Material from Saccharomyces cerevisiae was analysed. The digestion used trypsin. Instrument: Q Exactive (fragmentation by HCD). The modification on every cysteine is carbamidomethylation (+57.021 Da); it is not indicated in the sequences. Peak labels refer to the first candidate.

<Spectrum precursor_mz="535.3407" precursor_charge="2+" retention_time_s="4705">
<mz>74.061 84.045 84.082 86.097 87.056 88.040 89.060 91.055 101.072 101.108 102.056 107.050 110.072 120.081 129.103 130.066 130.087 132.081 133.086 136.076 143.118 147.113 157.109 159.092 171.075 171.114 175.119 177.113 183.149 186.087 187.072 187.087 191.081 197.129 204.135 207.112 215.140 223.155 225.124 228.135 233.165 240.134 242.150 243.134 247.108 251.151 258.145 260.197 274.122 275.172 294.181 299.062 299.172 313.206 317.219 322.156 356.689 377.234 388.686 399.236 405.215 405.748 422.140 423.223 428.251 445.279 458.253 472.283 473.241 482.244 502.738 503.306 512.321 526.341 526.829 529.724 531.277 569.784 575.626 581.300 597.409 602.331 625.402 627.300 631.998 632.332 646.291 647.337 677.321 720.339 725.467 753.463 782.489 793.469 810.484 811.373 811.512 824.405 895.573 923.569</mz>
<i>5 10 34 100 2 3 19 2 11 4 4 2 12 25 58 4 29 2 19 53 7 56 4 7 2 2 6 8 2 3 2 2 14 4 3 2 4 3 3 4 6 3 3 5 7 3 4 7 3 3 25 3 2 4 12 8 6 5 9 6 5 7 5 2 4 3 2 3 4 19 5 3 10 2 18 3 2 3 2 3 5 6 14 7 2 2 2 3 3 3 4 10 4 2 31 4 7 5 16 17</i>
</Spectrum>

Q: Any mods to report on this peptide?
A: The answer is no.

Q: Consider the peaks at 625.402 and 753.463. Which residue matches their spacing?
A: Between the peaks lies a gap of 128.061, matching glutamine (Q), for which the residue mass is 128.059.

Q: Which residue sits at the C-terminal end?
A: Lysine (K).

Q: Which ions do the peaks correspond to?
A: {"147.113": "y1 +K", "260.197": "y2 +L", "317.219": "y3 +G", "445.279": "y4 +Q", "399.236": "b3 +RIE", "512.321": "b4 +I", "625.402": "b5 +I", "313.206": "b5(2+)", "753.463": "b6 +Q", "377.234": "b6(2+)", "810.484": "b7 +G", "405.748": "b7(2+)", "923.569": "b8 +L", "129.103": "y1-H2O", "130.087": "y1-NH3", "428.251": "y4-NH3", "597.409": "a5", "725.467": "a6", "782.489": "a7", "895.573": "a8", "526.341": "precursor-H2O(2+)", "526.829": "precursor-NH3(2+)", "299.172": "internal IQG", "84.045": "imm E-H2O", "84.082": "imm K-NH3", "86.097": "imm L/I", "101.072": "imm Q", "101.108": "imm K", "102.056": "imm E"}

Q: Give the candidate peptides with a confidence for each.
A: RIEIIQGLK 0.99

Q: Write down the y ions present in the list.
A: y1, y2, y3 and y4.

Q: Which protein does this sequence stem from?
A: Glutamine--fructose-6-phosphate aminotransferase [isomerizing] (GFA1, P14742), residues 534 to 542.